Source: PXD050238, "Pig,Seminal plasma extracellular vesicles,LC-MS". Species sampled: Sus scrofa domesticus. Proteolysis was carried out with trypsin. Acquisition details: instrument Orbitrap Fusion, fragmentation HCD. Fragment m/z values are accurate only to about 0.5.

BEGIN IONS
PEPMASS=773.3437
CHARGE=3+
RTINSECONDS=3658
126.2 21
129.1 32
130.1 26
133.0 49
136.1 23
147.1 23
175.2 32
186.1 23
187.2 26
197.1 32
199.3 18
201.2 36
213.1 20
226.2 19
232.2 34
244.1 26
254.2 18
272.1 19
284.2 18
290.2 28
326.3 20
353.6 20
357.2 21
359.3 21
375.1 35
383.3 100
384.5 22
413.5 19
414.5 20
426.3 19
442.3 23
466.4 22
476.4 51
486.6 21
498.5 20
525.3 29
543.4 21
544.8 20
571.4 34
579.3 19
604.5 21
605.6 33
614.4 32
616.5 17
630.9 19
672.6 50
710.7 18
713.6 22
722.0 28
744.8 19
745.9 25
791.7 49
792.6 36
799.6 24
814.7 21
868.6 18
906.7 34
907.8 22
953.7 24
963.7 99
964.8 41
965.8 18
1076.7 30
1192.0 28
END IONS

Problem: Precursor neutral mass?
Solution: Taking the proton mass 1.00728 off the m/z and then multiplying by 3 gives 2317.009 Da.

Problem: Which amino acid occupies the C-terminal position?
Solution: Residue: arginine (R).

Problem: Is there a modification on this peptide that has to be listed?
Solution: Yes. Reportable: carbamidomethylation on C2 and carbamidomethylation on C9.

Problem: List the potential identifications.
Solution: EC(cam)PGVEPVC(cam)VDLGDWEATER
Match confidence: 99%

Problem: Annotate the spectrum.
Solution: 175.2 [y1], 290.2 [b2], 359.3 [a3], 476.4 [y4], 543.4 [b5], 605.6 [y5], 672.6 [b6], 791.7 [y6], 868.6 [b8], 906.7 [y7], 907.8 [y7 iso1], 963.7 [y8], 964.8 [y8 iso1], 1076.7 [y9], 1192.0 [y10]

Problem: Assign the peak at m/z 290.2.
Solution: m/z 290.2 is b2: the first 2 residues (EC), charge 1+.